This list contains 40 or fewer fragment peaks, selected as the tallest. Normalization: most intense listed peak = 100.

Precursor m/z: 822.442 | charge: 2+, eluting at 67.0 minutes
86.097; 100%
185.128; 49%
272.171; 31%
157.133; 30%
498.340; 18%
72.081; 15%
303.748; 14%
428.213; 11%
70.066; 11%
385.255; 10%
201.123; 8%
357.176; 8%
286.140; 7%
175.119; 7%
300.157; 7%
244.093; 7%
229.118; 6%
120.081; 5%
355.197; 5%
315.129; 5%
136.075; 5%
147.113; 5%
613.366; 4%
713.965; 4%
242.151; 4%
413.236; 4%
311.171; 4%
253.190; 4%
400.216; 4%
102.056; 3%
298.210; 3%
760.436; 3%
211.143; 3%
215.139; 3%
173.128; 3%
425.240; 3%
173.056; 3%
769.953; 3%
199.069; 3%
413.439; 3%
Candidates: {"LALDGANGATFDLLPR": 0.99}
Formula: C73H118N20O23 | Theoretical neutral mass: 1642.8679 Da | Cleavages seen: 9 of 15 | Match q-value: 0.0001 | Taxon: Fructobacillus tropaeoli | Neutral mass: 1642.869 Da
Marked peaks: 175.119 (y1) | 272.171 (y2) | 385.255 (y3) | 498.340 (y4) | 613.366 (y5) | 760.436 (y6) | 185.128 (b2) | 298.210 (b3) | 413.236 (b4) | 157.133 (a2) | 173.056 (internal DG) | 201.123 (internal LD-CO) | 211.143 (internal LP) | 229.118 (internal LD) | 244.093 (internal DGA) | 286.140 (internal LDG) | 300.157 (internal ALD) | 357.176 (internal ALDG) | 70.066 (imm(P)) | 86.097 (imm(L/I)) | 120.081 (imm(F))

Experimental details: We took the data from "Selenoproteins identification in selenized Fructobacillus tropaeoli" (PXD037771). In terms of species, the sample is from Fructobacillus tropaeoli. The study examines how the lactic acid bacterium Fructobacillus tropaeoli CRL 2034 makes selenoproteins. Cells were grown with 0 or 5 ppm selenium, and their cell-free extracts were separated by size-exclusion chromatography with selenium detection by ICP-MS. The main selenium peak was then digested and analysed by shotgun proteomics. Proteins were subjected to digestion with trypsin. The mass spectrometer used was Q Exactive HF, with HCD as the fragmentation method.